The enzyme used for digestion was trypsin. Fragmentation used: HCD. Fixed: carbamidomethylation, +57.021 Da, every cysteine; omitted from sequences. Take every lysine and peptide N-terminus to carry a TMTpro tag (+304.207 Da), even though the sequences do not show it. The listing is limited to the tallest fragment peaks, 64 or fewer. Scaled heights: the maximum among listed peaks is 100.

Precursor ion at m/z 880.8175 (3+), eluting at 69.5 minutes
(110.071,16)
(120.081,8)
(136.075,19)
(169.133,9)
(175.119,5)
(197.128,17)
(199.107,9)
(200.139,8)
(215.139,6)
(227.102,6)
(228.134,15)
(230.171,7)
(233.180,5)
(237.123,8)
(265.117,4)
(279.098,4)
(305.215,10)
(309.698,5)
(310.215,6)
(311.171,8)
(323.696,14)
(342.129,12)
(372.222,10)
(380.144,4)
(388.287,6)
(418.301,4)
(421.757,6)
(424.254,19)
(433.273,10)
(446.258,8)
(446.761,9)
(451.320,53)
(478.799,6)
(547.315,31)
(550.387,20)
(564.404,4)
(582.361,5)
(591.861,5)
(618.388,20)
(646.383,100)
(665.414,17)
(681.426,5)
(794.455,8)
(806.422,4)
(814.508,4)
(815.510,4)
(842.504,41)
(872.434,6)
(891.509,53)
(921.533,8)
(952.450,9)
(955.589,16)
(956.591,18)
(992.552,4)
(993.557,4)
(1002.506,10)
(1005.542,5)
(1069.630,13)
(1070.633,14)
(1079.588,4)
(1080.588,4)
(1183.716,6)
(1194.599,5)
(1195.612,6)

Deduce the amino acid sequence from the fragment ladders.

The 3+ precursor ion, m/z 880.8175, has neutral mass 2639.431 Da.

y ions read from the C-terminal end; the starting point is water plus a proton (19.018):
y1 451.320: +432.302 = K(+304.21)
y2 550.387: +99.067 = V
y3 665.414: +115.027 = D
y4 794.455: +129.041 = E
y5 891.509: +97.054 = P
y6 992.552: +101.043 = T
y7 1079.588: +87.036 = S
Whole peptide (MH+) minus the last y ion: 1560.85 = a gap (residues unknown)

b ions in order from the N-terminus, measured from a proton (1.007):
b1 433.273: +432.266 = Q with the terminal +304.21
b2 547.315: +114.042 = N
b3 646.383: +99.068 = V
b5 842.504: +196.121 = a gap consistent with P + V
b6 955.589: +113.085 = L/I
b7 1069.630: +114.041 = N

The complement of y 1079.588 lies 492.23 from b 1069.630: a gap (residues unknown)

These steps get as far as QNV<196.121>LN<492.23>STPEDVK, leaving the gaps open. Leu and Ile weigh the same, so both are written L.

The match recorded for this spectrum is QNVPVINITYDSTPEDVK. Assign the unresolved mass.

196.121 Da is PV, whose residues add up to 196.121.
492.23 Da is ITYD, whose residues add up to 492.222.
Its calculated mass is 2639.430 Da, and the precursor gives 2639.431.

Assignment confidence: secure
Peak identities:
imm. Y: 136.075
internal-VP-CO: 169.133
internal-VP: 197.128
internal-TP: 199.107
internal-IN-CO: 200.139
internal-IT: 215.139
internal-PE: 227.102
internal-IN: 228.134
internal-TY-CO: 237.123
internal-TY: 265.117
internal-YD: 279.098
cleaved tag: 305.215
internal-PVI: 310.215
internal-NVP: 311.171
internal-PED: 342.129
internal-TYD: 380.144
internal-PVIN: 424.254
b1: 433.273
y5^2: 446.258
y5^2 M+1: 446.761
y1: 451.320
b2: 547.315
y2: 550.387
a3: 618.388
b3: 646.383
y3: 665.414
y4: 794.455
a5: 814.508
a5 M+1: 815.510
b5: 842.504
y5: 891.509
b6: 955.589
b6 M+1: 956.591
y6: 992.552
y6 M+1: 993.557
b7: 1069.630
b7 M+1: 1070.633
y7: 1079.588
y7 M+1: 1080.588